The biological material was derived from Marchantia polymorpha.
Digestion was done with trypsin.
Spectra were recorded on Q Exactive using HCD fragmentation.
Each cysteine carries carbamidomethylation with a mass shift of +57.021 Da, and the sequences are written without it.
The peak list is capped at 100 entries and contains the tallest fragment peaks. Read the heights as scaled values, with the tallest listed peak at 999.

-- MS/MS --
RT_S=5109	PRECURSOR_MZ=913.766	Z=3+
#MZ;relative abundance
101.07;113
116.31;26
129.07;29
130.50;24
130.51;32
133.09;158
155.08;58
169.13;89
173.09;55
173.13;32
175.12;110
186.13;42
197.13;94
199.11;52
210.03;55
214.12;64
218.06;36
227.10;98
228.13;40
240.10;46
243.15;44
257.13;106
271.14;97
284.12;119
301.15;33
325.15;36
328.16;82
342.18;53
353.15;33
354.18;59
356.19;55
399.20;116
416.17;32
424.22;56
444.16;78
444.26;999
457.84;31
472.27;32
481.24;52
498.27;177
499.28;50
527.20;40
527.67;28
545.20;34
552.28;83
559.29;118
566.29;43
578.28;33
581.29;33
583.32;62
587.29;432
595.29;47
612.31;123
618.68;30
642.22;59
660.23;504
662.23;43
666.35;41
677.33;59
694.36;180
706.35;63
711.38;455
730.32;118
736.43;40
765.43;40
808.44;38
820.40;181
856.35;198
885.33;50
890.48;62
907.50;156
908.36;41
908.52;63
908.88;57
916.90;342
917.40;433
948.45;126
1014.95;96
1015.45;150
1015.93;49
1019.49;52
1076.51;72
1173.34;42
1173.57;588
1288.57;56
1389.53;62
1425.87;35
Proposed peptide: AAQQVNVPVPEGCTDPGAQNFDPTAR, 99%
Intensity explained: 77%
Backbone bonds with an ion: 17 of 25
Protein: Ribulose bisphosphate carboxylase/oxygenase activase, chloroplastic (AXG93_3242s1460, A0A176WIP6)
Position in protein: 441-466
Observed mass: 2738.276 Da
Order not shown by the fragments: A1-Q3, P10-T14, P23-A25
Fragment assignments: 101.07 is imm. Q, 129.07 is internal-GA, 155.08 is internal-PG, 169.13 is internal-VP-CO, 173.09 is internal-TA, 175.12 is y(1), 197.13 is internal-VP, 214.12 is y(4)-NH3²⁺, 218.06 is internal-GC, 227.10 is internal-PE, 228.13 is internal-QV, 243.15 is a(3), 257.13 is internal-QQ, 271.14 is b(3), 284.12 is internal-PEG, 328.16 is internal-AQQ, 342.18 is internal-QVN, 354.18 is internal-PGAQ, 356.19 is internal-QQV, 399.20 is b(4), 444.16 is internal-PEGC, 444.26 is y(4), 481.24 is b(5)-NH3, 498.27 is b(5), 545.20 is internal-PEGCT, 559.29 is y(5), 578.28 is y(11)-H2O²⁺, 587.29 is y(11)²⁺, 595.29 is b(6)-NH3, 612.31 is b(6), 660.23 is internal-PEGCTD, 694.36 is b(7)-NH3, 706.35 is y(6), 711.38 is b(7), 808.44 is b(8), 820.40 is y(7), 890.48 is b(9)-NH3, 907.50 is b(9), 916.90 is y(17)²⁺, 917.40 is y(17)²⁺ 13C, 948.45 is y(8), 1014.95 is y(19)²⁺, 1015.45 is y(19)²⁺ 13C, 1019.49 is y(9), 1076.51 is y(10), 1173.57 is y(11), 1288.57 is y(12)